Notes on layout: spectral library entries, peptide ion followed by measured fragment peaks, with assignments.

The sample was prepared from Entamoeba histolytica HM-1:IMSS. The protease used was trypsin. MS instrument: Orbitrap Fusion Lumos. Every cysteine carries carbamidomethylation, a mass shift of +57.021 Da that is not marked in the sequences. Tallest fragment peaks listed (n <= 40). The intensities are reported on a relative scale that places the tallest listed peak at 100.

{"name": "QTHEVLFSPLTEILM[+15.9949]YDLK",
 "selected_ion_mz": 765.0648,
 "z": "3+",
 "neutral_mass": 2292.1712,
 "data": [[183.149, 70, "int PL-CO"], [201.124, 21], [203.103, 20, "int TE-CO"], [211.144, 41, "int PL"], [215.139, 23, "int LT"], [231.098, 35, "int TE"], [244.213, 45], [260.197, 54, "y2"], [294.181, 60, "int PLT-H2O"], [300.203, 41], [312.191, 25, "int PLT"], [375.224, 25, "y3"], [462.733, 26, "b8-H2O++"], [479.189, 23, "b4-NH3"], [496.215, 31, "b4"], [511.756, 20, "b9-NH3++"], [520.266, 19, "b9++"], [538.287, 43, "y4"], [577.269, 24, "b5-H2O"], [578.255, 31, "b5-NH3"], [595.283, 54, "b5"], [621.325, 26, "y5-CH4SO"], [685.321, 53, "y5"], [690.357, 21, "b6-H2O"], [691.344, 34, "b6-NH3"], [708.367, 67, "b6"], [734.407, 59, "y6-CH4SO"], [798.406, 92, "y6"], [847.493, 29, "y7-CH4SO"], [855.435, 50, "b7"], [906.446, 22], [907.434, 25], [911.490, 60, "y7"], [924.457, 89, "b8-H2O"], [942.467, 100, "b8"], [976.537, 23, "y8-CH4SO"], [1030.591, 21], [1040.534, 43, "y8"], [1077.583, 54, "y9-CH4SO"], [1141.580, 82, "y9"]]}
P(correct): 99%

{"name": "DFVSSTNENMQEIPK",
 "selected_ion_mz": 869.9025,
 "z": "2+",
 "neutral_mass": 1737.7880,
 "data": [[174.160, 13], [175.119, 10], [181.097, 29], [187.108, 10], [226.155, 10, "y2-H2O"], [231.113, 10], [235.108, 90, "a2"], [244.166, 81, "y2"], [244.213, 34], [263.103, 100, "b2"], [267.116, 92], [275.103, 12], [284.143, 36], [292.129, 51], [300.203, 18], [333.177, 13], [357.251, 11, "y3"], [362.172, 17, "b3"], [368.164, 18], [385.191, 10], [406.143, 12], [413.186, 42], [423.170, 12], [468.191, 10], [524.217, 9], [560.254, 22], [578.264, 55], [586.232, 12], [603.260, 37], [689.297, 11], [704.306, 15], [783.357, 9], [834.347, 9], [851.372, 12], [859.441, 10, "y7"], [988.470, 11, "y8"], [1102.523, 11, "y9"], [1203.565, 10, "y10"], [1290.604, 19, "y11"], [1377.633, 35, "y12"]]}
P(correct): 99%

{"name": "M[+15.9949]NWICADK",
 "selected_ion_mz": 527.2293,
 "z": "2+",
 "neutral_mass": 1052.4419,
 "data": [[120.081, 6], [129.102, 35, "y1-H2O"], [130.065, 11], [130.086, 23, "y1-NH3"], [133.043, 7, "imm(C(cam))"], [136.076, 10], [147.113, 38, "y1"], [153.066, 9], [159.092, 27, "imm(W)"], [181.061, 15], [198.087, 17, "b2-CH4SO"], [217.064, 46], [226.119, 7], [232.075, 8, "int CA"], [244.129, 6, "y2-H2O"], [244.213, 9], [245.059, 14, "b2-NH3"], [262.086, 40, "b2"], [262.140, 30, "y2"], [272.176, 9], [274.122, 10, "int IC"], [294.087, 7], [302.080, 6], [311.114, 18], [333.177, 33, "y3"], [339.109, 9], [339.145, 10], [347.102, 20, "int CAD"], [367.140, 13], [384.167, 9, "b3-CH4SO"], [448.165, 22, "b3"], [460.190, 8], [486.716, 21], [493.208, 100, "y4"], [495.226, 7, "precursor-CH4SO++"], [518.716, 9, "precursor-NH3++"], [606.291, 84, "y5"], [792.370, 43, "y6"], [906.412, 15, "y7"], [916.397, 11]]}
P(correct): 99%

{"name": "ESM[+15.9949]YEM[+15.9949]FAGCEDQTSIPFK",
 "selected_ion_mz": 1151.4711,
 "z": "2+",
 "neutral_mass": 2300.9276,
 "data": [[174.160, 5], [217.134, 12, "int PF-CO"], [245.129, 12, "int PF"], [277.086, 3, "int EM[+15.9949]"], [293.113, 5, "int YE"], [294.181, 12, "y2"], [311.106, 3, "int M[+15.9949]Y"], [328.096, 12], [346.107, 22, "b3-H2O"], [364.117, 10, "b3"], [373.224, 3, "y3-H2O"], [391.234, 100, "y3"], [440.149, 10, "int M[+15.9949]YE"], [481.177, 6], [499.186, 3, "a4"], [504.318, 7, "y4"], [509.170, 9, "b4-H2O"], [527.181, 4, "b4"], [591.349, 7, "y5"], [638.214, 12, "b5-H2O"], [656.222, 5, "b5"], [692.397, 6, "y6"], [721.249, 4], [767.235, 3], [785.248, 8, "b6-H2O"], [820.454, 5, "y7"], [873.341, 5], [874.329, 4], [935.481, 5, "y8"], [944.372, 5], [957.367, 4, "b8-CH4SO"], [1003.355, 4, "b8-H2O"], [1064.535, 5, "y9"], [1224.555, 5, "y10"], [1281.578, 29, "y11"], [1352.615, 17, "y12"], [1499.683, 10, "y13"], [1582.735, 5], [1646.717, 6, "y14"], [1711.759, 3, "y15-CH4SO"]]}
P(correct): 99%